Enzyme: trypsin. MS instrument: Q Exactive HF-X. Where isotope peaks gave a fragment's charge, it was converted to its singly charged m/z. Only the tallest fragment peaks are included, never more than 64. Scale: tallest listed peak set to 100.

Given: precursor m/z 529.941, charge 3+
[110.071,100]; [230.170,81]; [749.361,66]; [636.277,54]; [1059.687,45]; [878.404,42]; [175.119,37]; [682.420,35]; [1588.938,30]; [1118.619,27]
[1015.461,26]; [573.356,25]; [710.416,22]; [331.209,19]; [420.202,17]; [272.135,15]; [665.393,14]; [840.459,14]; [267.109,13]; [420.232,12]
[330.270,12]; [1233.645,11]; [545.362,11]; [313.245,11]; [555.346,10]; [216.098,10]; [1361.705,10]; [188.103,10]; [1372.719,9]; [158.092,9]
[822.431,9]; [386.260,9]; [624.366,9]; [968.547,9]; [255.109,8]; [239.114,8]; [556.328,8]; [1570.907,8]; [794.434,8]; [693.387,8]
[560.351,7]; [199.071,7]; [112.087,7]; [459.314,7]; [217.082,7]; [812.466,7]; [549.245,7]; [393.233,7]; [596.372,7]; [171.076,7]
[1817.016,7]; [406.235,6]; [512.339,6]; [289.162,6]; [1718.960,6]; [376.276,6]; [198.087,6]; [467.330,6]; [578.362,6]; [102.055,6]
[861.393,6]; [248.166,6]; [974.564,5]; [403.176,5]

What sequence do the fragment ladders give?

With m/z 529.941 and charge 3+, the precursor has a neutral mass of 1586.801 Da.

y ions: C-terminus first, starting mass water plus a proton (19.018):
y1 175.119: +156.101 = R
y2 289.162: +114.043 = N
y3 420.202: +131.040 = M
y4 549.245: +129.043 = E
y5 636.277: +87.032 = S
y6 749.361: +113.084 = L/I
y7 878.404: +129.043 = E
y8 1015.461: +137.057 = H
y9 1372.719: +357.258 = K(+229.16)
From the last y ion to the whole peptide (MH+): 215.09 = a gap that fits N + T, or Q + S (order open)

Reading the b ions from the N-terminus, with a proton (1.007) as the start:
b2 216.098: +215.091 = a gap that fits N + T, or Q + S (order open)
b3 573.356: +357.258 = K(+229.16)
b4 710.416: +137.060 = H

Partial sequence: <gap 215.091>K[TMT6plex]HELSEMNR. Mass does not tell L from I, so L stands for either.

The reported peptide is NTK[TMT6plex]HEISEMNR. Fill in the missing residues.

Gap 215.091 -> NT (215.091)
Calculated mass 1586.804 Da; observed 1586.801 Da.

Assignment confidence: near certain, 99%
What each peak is:
102.06 immonium E
110.07 immonium H
112.09 immonium R-NH3
158.09 y1-NH3
175.12 y1
188.10 a2
198.09 b2-H2O
199.07 b2-NH3
216.10 b2
217.08 int. SE
230.17 whole tag
239.11 int. HE-CO
267.11 int. HE
272.14 y2-NH3
289.16 y2
403.18 y3-NH3
420.20 y3
420.23 b5++
459.31 int. TK[TMT6plex]
545.36 a3
549.25 y4
555.35 b3-H2O
556.33 b3-NH3
573.36 b3
578.36 int. TK[TMT6plex]H-H2O
596.37 int. TK[TMT6plex]H
624.37 int. K[TMT6plex]HE
636.28 y5
682.42 a4
693.39 b4-NH3
710.42 b4
749.36 y6
822.43 b5-NH3
878.40 y7
1015.46 y8
1372.72 y9